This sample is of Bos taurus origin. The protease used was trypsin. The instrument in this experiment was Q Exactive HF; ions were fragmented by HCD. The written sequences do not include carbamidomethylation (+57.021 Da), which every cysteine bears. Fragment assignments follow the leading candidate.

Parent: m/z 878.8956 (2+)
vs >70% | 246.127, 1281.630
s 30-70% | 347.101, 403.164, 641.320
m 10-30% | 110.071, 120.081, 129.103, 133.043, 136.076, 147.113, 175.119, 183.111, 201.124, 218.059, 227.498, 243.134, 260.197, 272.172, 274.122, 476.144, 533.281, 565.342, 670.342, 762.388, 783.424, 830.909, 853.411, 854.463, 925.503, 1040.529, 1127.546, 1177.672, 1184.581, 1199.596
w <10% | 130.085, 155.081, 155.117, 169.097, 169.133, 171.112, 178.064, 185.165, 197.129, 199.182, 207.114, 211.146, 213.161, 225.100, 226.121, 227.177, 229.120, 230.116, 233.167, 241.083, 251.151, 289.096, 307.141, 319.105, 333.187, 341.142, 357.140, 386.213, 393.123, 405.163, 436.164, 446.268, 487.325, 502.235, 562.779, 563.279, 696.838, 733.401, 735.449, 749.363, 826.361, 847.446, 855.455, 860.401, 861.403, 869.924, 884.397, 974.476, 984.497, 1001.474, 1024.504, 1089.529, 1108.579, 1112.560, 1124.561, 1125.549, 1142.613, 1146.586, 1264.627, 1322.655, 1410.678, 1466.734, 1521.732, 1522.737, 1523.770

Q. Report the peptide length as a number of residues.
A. The peptide has 16 residues.

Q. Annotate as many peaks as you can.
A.
y1: 175.119
y2: 272.172
y3: 386.213
y4: 533.281
y5: 670.342
y6: 783.424
y7: 854.463
y8: 925.503
y9: 1040.529
y10: 1127.546
y11: 1184.581
y12: 1281.630
y12(2+): 641.320
y13: 1410.678
b2: 218.059
b3: 347.101
b4: 476.144
y13-18(2+): 696.838
a1: 133.043
a3: 319.105
internal PG: 155.081
internal LH: 251.151
internal PGSD: 357.140
H immonium: 110.071
F immonium: 120.081

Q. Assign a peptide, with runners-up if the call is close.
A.
* CGEEPGSDAALHFNPR: good, 90%

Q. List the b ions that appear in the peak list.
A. b2, b3 and b4.

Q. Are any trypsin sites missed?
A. Zero missed sites.

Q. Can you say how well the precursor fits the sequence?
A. The deviation from the calculated m/z of 878.8890 is +7.5 ppm.

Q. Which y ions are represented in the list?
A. y1, y2, y3, y4, y5, y6, y7, y8, y9, y10, y11, y12 and y13.